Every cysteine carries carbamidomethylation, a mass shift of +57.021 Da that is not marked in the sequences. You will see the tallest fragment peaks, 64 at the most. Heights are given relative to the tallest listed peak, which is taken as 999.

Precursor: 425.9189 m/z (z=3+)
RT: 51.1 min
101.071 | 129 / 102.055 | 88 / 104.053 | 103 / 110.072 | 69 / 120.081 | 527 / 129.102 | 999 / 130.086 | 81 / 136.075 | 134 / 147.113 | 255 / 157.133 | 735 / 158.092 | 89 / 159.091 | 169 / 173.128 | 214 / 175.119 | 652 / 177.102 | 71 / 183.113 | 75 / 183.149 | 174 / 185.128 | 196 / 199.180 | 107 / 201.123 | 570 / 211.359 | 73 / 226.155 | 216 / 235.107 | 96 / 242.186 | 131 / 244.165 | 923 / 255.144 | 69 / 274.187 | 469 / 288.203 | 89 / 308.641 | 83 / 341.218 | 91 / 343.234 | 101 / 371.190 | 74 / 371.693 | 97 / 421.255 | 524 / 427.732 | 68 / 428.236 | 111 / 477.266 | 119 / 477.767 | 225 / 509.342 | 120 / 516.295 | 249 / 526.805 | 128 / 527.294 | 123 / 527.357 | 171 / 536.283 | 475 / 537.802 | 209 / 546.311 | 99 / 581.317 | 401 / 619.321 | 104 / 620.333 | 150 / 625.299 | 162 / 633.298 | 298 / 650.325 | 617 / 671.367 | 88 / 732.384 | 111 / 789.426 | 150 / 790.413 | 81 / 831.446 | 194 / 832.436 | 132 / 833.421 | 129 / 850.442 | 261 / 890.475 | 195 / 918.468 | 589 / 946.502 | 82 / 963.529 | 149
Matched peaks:
- 120.081: imm. F
- 157.133: a2+
- 158.092: y1-NH3+
- 173.128: int. TV-CO
- 175.119: y1+
- 183.113: int. TV-H2O
- 185.128: b2+
- 201.123: int. TV
- 242.186: int. IK
- 274.187: y2+
- 343.234: int. KLT
- 421.255: y3+
- 509.342: b5-H2O+
- 527.357: b5+
- 536.283: y4+
- 537.802: y9-NH3++
- 546.311: y9++
- 633.298: y5-NH3+
- 650.325: y5+
- 832.436: y7-H2O+
- 833.421: y7-NH3+
- 850.442: y7+
- 946.502: y8-NH3+
- 963.529: y8+
Putative peptide: AIKLTVNDFVR, 99%
PTMs: none
Molecular formula: C58H98N16O16
Bonds covered: 9 of 10
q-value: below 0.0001
Precursor neutral mass: 1274.735 Da
Order taken from the database: A1-I2

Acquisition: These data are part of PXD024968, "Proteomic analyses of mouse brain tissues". The sample derives from Mus musculus. The protein sample was treated with trypsin for digestion. Peptides were fragmented with HCD and the spectra were recorded on Q Exactive HF.